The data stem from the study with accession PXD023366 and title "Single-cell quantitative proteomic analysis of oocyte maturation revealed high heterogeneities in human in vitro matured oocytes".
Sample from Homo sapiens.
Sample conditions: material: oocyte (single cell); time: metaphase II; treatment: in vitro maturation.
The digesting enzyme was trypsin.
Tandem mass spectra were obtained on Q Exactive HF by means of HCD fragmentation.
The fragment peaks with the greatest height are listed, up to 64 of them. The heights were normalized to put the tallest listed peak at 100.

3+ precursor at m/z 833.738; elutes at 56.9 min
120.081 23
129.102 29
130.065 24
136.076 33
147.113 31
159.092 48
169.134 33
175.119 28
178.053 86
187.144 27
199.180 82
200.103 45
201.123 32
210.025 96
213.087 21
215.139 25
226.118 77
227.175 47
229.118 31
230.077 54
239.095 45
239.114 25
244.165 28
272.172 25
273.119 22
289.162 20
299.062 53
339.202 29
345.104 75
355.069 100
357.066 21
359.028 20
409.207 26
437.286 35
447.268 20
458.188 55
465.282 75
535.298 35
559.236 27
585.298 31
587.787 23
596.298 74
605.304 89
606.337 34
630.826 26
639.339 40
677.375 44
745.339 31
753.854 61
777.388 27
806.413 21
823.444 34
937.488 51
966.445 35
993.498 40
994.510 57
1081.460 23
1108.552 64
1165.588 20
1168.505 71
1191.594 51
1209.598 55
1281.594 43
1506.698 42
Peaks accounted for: 120.08 imm F, 175.12 y1, 200.10 b2, 273.12 internal SGQ, 289.16 y2, 339.20 internal PQL, 409.21 internal PDPV, 535.30 y4, 585.30 b6, 606.34 y5, 677.38 y6, 745.34 y13-NH3++, 753.85 y13++, 806.41 y7, 966.45 y8, 993.50 b10, 1168.51 y10, 1281.59 y11, 1506.70 y13
ID: AQLSGQPDPVPQLSDC(+57.02)EAAFVNR
Probability correct: 99%
Mods: carbamidomethylation on C16
Chemical formula: C106H167N31O37S
Bond coverage: 12 of 22
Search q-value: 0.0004
Precursor neutral mass: 2498.192 Da